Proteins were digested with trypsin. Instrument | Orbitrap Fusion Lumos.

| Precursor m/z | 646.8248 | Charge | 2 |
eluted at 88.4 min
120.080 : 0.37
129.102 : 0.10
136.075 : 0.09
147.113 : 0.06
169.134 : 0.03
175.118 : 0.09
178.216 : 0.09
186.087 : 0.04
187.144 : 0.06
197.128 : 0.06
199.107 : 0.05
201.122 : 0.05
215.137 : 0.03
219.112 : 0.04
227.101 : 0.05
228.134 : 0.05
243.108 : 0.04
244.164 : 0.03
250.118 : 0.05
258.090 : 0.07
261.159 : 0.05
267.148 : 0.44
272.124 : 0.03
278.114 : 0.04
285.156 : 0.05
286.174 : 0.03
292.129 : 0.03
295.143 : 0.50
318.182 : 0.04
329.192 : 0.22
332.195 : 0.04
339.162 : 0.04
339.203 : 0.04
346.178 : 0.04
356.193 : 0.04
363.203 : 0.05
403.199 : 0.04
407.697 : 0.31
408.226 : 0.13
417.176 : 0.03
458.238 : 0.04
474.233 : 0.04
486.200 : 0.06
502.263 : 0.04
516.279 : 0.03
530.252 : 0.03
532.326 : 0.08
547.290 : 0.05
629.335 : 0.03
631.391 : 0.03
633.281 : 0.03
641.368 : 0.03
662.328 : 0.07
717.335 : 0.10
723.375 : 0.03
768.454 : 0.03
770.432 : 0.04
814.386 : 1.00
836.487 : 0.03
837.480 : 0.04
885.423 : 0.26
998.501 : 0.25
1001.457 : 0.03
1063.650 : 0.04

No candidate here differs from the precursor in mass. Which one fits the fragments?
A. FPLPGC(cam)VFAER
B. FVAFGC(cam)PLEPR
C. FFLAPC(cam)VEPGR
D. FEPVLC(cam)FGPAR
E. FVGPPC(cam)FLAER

C (FFLAPC(cam)VEPGR).

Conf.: very high
Labelled peaks: [(120.08, "F immonium"), (175.12, "y1"), (199.11, "internal EP-CO"), (227.10, "internal EP"), (258.09, "internal PC(cam)"), (261.16, "internal FL"), (267.15, "a2"), (295.14, "b2"), (329.19, "y3"), (332.20, "internal FLA"), (407.70, "y7^2"), (408.23, "b3"), (458.24, "y4"), (486.20, "internal PC(cam)VE"), (717.34, "y6"), (814.39, "y7"), (885.42, "y8"), (998.50, "y9")]